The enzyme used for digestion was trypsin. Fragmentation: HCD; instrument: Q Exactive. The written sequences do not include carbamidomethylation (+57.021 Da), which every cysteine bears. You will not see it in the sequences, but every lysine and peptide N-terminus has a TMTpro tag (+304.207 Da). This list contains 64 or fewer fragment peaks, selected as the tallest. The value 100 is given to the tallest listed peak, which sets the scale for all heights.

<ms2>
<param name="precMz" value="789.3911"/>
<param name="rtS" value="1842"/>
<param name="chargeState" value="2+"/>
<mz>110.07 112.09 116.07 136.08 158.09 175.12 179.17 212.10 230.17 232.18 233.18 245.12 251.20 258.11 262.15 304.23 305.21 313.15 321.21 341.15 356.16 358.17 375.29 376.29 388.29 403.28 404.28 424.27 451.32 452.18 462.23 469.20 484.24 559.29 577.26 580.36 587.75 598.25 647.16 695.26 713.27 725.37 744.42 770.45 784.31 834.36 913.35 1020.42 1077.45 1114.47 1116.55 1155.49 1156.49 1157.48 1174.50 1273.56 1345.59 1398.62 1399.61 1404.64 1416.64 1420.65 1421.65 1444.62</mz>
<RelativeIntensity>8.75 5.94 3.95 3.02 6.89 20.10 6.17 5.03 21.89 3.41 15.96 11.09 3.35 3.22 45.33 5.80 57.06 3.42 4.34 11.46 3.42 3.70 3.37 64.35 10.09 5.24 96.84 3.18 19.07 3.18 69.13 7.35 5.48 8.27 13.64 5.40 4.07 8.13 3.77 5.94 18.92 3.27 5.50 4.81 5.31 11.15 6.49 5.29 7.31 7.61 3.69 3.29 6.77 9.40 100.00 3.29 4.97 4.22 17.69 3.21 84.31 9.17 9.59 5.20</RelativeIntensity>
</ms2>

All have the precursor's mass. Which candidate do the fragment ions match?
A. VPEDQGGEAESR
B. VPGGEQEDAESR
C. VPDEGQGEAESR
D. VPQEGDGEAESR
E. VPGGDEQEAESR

Answer: B

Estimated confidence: confident
Peaks accounted for: 1174.50 -> y11; 404.28 -> b1; 462.23 -> y4; 376.29 -> a1; 305.21 -> tag ion; 262.15 -> y2; 175.12 -> y1; 577.26 -> y5; 341.15 -> internal-PGGE; 834.36 -> y7; 245.12 -> y2-NH3; 1157.48 -> y11-NH3; 598.25 -> internal-PGGEQE; 469.20 -> internal-PGGEQ; 1077.45 -> y10; 158.09 -> y1-NH3; 1156.49 -> y11-H2O; 112.09 -> immonium R-NH3; 744.42 -> b5; 1020.42 -> y9; 212.10 -> internal-PGG; 587.75 -> y11^2+; 1116.55 -> b8; 258.11 -> internal-EQ